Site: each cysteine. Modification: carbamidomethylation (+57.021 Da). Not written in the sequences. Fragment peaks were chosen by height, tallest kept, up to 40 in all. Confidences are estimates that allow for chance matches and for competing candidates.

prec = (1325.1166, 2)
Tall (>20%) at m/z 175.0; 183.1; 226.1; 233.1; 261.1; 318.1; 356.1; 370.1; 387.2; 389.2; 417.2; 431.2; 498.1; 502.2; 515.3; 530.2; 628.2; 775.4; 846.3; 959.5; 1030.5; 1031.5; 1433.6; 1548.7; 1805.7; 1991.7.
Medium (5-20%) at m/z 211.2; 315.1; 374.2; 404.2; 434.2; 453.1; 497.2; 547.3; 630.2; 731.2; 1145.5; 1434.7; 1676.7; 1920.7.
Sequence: LPYGVQADEQDCQDAIAFIQPDR (99%)
Modified residues: only the fixed ones
Chemical formula: C114H173N31O40S
Intensity explained: 72%
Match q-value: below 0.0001
From protein: NH(3)-dependent NAD(+) synthetase (nadE, Q8XDZ9)
Taxon: Escherichia coli
Precursor neutral mass: 2648.219 Da
Order not fixed by the main ion series: L1-P2, C12-Q13, P21-D22
Peaks accounted for:
y1+	175.0
a2+	183.1
b2+	211.2
b3-H2O+	356.1
y3-NH3+	370.1
b3+	374.2
y3+	387.2
b4+	431.2
y4-H2O+	497.2
y4-NH3+	498.1
a5+	502.2
y4+	515.3
b5+	530.2
y5+	628.2
a6+	630.2
y6+	775.4
y7+	846.3
y8+	959.5
y9+	1030.5
y9+ iso1	1031.5
y10+	1145.5
y12+	1433.6
y12+ iso1	1434.7
y13+	1548.7
y14+	1676.7
y15+	1805.7
y16+	1920.7
y17+	1991.7

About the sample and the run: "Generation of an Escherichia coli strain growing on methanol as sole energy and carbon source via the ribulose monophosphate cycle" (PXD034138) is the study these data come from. The sample derives from Escherichia coli. The sample: material: cells. The enzyme used for digestion was trypsin. Analysis was carried out on Orbitrap Fusion Lumos. Fragment masses are of low resolution, good to about 0.5 m/z.